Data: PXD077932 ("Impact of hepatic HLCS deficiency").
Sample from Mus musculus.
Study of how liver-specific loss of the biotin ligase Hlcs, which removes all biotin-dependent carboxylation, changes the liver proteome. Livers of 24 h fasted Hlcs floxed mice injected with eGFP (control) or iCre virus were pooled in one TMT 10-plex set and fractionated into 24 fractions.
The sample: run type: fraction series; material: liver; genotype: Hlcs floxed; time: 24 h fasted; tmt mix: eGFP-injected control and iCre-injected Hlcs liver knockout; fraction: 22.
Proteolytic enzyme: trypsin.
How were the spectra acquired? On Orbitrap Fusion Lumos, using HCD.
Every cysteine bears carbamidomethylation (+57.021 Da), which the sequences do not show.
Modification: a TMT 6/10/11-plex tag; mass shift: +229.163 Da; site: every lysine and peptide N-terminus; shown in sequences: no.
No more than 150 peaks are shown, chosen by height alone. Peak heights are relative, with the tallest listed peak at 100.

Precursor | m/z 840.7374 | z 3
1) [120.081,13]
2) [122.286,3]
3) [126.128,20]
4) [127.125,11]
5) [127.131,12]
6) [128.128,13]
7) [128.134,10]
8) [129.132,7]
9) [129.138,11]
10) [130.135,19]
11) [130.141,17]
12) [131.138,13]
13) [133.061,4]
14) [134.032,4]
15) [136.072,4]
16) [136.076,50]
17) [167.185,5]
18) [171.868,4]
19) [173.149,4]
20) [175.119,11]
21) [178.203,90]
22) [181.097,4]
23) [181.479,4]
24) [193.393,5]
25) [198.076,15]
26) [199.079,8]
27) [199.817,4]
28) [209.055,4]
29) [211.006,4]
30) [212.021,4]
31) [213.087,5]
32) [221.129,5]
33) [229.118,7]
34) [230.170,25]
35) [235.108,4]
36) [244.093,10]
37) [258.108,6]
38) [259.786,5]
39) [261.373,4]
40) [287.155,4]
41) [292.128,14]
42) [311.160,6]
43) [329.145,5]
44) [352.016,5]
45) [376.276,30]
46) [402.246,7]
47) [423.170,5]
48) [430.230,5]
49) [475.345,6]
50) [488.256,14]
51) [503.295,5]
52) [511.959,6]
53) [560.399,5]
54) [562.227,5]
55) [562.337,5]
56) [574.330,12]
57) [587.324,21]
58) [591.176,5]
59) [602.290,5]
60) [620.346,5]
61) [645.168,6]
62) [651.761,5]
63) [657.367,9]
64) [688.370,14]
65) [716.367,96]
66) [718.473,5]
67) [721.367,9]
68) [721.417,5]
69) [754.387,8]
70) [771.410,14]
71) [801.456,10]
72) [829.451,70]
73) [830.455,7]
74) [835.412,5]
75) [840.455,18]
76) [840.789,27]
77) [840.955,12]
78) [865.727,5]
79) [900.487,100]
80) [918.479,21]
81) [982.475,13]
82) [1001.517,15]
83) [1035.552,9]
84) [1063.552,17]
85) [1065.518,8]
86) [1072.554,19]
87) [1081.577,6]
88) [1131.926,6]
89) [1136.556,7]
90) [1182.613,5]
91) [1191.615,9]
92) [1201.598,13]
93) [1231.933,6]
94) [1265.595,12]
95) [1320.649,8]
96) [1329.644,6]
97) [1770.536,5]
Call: EEVELAYQEAM[Oxidation]FNM[Oxidation]ATLNR - 0.99
Chemical formula: C105[13C]4H171N26[15N]O37S2
Theoretical neutral mass: 2519.1875 Da
Error: +1.1 ppm
Share of listed intensity explained: 62%
Cleavages seen: 15 of 18
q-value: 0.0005
Organism: Mus musculus
Precursor neutral mass: 2519.190 Da
Order taken from the database: E1-E2, A10-M11, L17-N18
Marked peaks: 120.081 is Imm-F; 126.128 is tag reporter; 127.125 is tag reporter; 127.131 is tag reporter; 128.128 is tag reporter; 128.134 is tag reporter; 129.132 is tag reporter; 129.138 is tag reporter; 130.135 is tag reporter; 130.141 is tag reporter; 131.138 is tag reporter; 136.076 is Imm-Y; 175.119 is y1+; 229.118 is internal EV; 230.170 is cleaved tag; 235.108 is internal AY; 258.108 is internal QE; 292.128 is internal YQ; 329.145 is internal QEA; 402.246 is y3+; 488.256 is b2+; 503.295 is y4+; 574.330 is y5+; 587.324 is b3+; 657.367 is y6-CH4SO+; 688.370 is a4+; 716.367 is b4+; 721.367 is y6+; 771.410 is y7-CH4SO+; 801.456 is a5+; 829.451 is b5+; 830.455 is b5+ isotope; 835.412 is y7+; 900.487 is b6+; 918.479 is y8-CH4SO+; 982.475 is y8+; 1035.552 is a7+; 1063.552 is b7+; 1065.518 is y9-CH4SO+; 1136.556 is y10-CH4SO+; 1191.615 is b8+; 1265.595 is y11-CH4SO+; 1320.649 is b9+